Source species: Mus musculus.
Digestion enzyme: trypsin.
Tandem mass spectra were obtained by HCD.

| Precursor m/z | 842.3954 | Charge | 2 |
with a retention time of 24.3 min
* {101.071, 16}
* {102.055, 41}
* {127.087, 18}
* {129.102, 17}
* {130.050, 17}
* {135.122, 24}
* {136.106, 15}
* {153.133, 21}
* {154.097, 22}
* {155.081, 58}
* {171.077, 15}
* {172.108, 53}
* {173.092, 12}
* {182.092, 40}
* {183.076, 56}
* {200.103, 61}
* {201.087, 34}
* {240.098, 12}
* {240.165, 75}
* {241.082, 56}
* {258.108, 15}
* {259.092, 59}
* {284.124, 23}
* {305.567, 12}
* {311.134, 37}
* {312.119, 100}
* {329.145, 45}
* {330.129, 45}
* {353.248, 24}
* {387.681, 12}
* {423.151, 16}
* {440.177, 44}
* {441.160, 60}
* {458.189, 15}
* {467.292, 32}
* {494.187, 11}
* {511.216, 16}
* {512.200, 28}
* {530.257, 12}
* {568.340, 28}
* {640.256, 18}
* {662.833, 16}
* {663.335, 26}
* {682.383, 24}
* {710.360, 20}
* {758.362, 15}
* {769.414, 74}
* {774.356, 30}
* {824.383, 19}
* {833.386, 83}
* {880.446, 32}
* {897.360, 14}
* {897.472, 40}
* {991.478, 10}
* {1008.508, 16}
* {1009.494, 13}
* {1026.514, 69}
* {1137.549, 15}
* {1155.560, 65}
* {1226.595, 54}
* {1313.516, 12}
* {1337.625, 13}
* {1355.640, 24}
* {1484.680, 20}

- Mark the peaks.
  101.071,a(1)
102.055,imm E
135.122,y(1)-H2O
136.106,y(1)-NH3
153.133,y(1)
172.108,a(2)
173.092,int AE-CO
182.092,b(2)-H2O
183.076,b(2)-NH3
200.103,b(2)
201.087,int AE
240.098,int EQ-H2O
240.165,y(2)
241.082,int EE-H2O
258.108,int EQ
259.092,int EE
311.134,b(3)-H2O
312.119,b(3)-NH3
329.145,b(3)
330.129,int AEE
353.248,y(3)
440.177,b(4)-H2O
441.160,b(4)-NH3
458.189,b(4)
467.292,y(4)
511.216,b(5)-H2O
512.200,b(5)-NH3
568.340,y(5)
640.256,b(6)-H2O
682.383,y(6)
769.414,y(7)
833.386,parent-H2O^2
880.446,y(8)-NH3
897.360,b(8)-H2O
897.472,y(8)
1008.508,y(9)-H2O
1009.494,y(9)-NH3
1026.514,y(9)
1137.549,y(10)-H2O
1155.560,y(10)
1226.595,y(11)
1313.516,b(12)-H2O
1337.625,y(12)-H2O
1355.640,y(12)
1484.680,y(13)

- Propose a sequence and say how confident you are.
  {"QAEEAEEQSNTNLSK[+6.0201]": "99%"}